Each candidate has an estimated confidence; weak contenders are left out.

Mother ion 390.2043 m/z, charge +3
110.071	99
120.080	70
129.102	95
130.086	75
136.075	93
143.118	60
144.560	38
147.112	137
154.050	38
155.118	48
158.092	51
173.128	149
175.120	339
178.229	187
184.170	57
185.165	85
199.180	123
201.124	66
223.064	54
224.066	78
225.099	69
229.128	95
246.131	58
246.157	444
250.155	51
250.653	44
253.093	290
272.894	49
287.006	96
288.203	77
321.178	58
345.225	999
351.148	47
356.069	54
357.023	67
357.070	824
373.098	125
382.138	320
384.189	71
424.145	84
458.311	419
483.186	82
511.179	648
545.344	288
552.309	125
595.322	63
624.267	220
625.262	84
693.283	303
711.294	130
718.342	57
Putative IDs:
#1 DHEELSLVAR, 99%
PTMs: none | Molecular formula: C49H81N15O18 | Calculated mass: 1167.5884 Da | Cleavages seen: 8 of 9 | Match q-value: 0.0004 | Observed mass: 1167.591 Da
Peak annotations: 175.120 [y1], 246.157 [y2], 345.225 [y3], 458.311 [y4], 545.344 [y5], 253.093 [b2], 382.138 [b3], 511.179 [b4], 624.267 [b5], 711.294 [b6], 158.092 [y1-NH3], 229.128 [y2-NH3], 693.283 [b6-H2O], 225.099 [a2], 483.186 [a4], 173.128 [int LS-CO], 201.124 [int LS], 110.071 [imm(H)]

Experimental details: Digestion: trypsin. Mass spectrometer Orbitrap Fusion Lumos, fragmentation HCD.